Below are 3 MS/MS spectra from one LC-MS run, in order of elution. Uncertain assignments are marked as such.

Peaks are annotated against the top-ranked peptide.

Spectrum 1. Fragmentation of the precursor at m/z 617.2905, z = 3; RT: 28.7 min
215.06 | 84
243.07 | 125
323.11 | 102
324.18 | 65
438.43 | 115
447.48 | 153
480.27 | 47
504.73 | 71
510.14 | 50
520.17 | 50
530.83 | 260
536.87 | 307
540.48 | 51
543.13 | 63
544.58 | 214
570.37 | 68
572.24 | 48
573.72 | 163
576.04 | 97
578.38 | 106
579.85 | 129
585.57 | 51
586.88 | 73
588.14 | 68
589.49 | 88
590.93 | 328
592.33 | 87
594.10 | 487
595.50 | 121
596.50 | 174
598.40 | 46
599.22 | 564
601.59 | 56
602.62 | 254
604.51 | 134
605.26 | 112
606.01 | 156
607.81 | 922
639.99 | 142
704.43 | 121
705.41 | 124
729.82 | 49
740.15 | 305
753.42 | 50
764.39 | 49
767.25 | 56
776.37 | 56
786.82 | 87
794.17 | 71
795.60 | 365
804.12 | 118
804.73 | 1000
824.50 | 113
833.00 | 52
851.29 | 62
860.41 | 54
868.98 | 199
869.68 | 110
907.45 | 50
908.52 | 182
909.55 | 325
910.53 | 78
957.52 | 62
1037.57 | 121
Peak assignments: 215.06 a2 | 243.07 b2 | 447.48 y7²⁺ | 504.73 y8²⁺ | 536.87 y14³⁺ | 540.48 y9²⁺ | 572.24 b5 | 576.04 y10²⁺ | 578.38 b11-H2O²⁺ | 579.85 y15³⁺ | 639.99 y11²⁺ | 704.43 y12²⁺ | 740.15 y13²⁺ | 753.42 b7-H2O | 764.39 y6 | 786.82 b14²⁺ | 795.60 y14-H2O²⁺ | 804.73 y14²⁺ | 824.50 b8-H2O | 868.98 y15²⁺ | 957.52 b9
Leading candidate: LEEAEKAADESE[Carbamidomethyl]RGMK
Probability: 0.30
Runners-up: LEEAEKAADESERGM[Carbamidomethyl]K (prob. 0.25); LEEAEKAADESERGMK[Carbamidomethyl] (prob. 0.15)
Same sequence; the site is what is uncertain.

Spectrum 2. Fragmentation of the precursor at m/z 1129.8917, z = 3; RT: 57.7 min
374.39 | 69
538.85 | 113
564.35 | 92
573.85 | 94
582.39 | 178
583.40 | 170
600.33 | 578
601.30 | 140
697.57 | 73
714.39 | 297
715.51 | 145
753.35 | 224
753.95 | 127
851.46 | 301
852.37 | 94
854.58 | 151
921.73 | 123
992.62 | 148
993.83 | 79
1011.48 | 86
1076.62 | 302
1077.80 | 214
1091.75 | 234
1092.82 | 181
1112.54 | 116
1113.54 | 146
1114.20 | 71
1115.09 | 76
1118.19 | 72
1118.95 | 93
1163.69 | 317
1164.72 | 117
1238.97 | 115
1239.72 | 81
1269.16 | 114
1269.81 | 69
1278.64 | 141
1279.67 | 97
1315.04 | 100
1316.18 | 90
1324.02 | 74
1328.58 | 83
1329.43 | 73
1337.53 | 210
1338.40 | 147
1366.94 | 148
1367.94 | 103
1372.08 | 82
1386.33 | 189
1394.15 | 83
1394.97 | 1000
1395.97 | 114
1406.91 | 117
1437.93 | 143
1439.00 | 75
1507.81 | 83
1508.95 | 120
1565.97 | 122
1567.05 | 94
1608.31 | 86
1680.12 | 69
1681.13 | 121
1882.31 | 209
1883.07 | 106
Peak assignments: 374.39 y3 | 538.85 y9²⁺ | 582.39 y5-H2O or y10²⁺ | 600.33 y5 | 601.30 y5 M+1 | 714.39 y6 | 715.51 y6 M+1 | 851.46 y7 | 852.37 y7 M+1 | 854.58 y15²⁺ | 921.73 b9 | 992.62 b10 | 1076.62 y9 | 1077.80 y9 M+1 | 1091.75 b11 | 1092.82 b11 M+1 | 1112.54 b21²⁺ | 1163.69 y10 | 1164.72 y10 M+1 | 1278.64 y11 | 1279.67 y11 M+1 | 1337.53 b25²⁺ | 1366.94 b13 | 1367.94 b13 M+1 | 1394.15 b26²⁺ | 1437.93 b14 | 1439.00 b14 M+1 | 1565.97 b15 | 1567.05 b15 M+1 | 1680.12 b16
Leading candidate: RLLGPQNAAAVFQAQNSDVQDSPQHNPEQAR picked at isotope +1
Probability: 0.50
Runners-up: RLLGPQNAAAVFQAQN[Deamidated]SDVQDSPQHNPEQAR (prob. 0.30); RLLGPQNAAAVFQAQ[Deamidated]NSDVQDSPQHNPEQAR (prob. 0.05)

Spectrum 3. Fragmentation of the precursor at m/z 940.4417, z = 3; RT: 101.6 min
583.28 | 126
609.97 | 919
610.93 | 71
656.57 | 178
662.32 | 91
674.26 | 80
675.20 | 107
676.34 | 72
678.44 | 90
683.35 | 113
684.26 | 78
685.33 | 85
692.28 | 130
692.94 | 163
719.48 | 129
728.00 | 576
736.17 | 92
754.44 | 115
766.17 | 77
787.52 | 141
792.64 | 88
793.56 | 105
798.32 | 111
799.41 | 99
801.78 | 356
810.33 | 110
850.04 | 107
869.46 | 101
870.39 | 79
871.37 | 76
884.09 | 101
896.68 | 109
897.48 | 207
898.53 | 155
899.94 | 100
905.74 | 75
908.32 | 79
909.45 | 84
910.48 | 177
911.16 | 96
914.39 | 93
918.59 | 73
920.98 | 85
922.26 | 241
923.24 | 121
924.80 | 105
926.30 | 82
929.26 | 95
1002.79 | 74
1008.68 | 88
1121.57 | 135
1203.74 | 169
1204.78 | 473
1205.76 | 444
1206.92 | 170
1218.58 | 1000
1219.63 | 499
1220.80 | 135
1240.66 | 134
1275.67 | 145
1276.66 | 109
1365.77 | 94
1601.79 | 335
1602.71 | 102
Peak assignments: 583.28 b9²⁺ | 609.97 y11²⁺ | 678.44 b5 | 683.35 y12²⁺ | 692.28 b11²⁺ or y6-NH3 | 728.00 b12²⁺ | 754.44 y14²⁺ | 801.78 b13²⁺ | 810.33 y7 | 850.04 b14²⁺ | 909.45 y8 | 1121.57 y10 | 1218.58 y11 | 1219.63 y11 M+1 | 1365.77 y12 | 1601.79 b13 | 1602.71 b13 M+1
Leading candidate: FSK[Carbamidomethyl]EEIDQMFAAFPPDVTGNLDYK
Probability: 0.15
Runners-up: [Carbamidomethyl]-FSKEEIDQMFAAFPPDVTGNLDYK (prob. 0.10)
Same sequence; the site is what is uncertain.

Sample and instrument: Source organism: Mus musculus. Digestion was done with trypsin. Setup: LTQ Orbitrap Elite, CID. Fragments were measured at unit resolution, so match them within 0.5 m/z.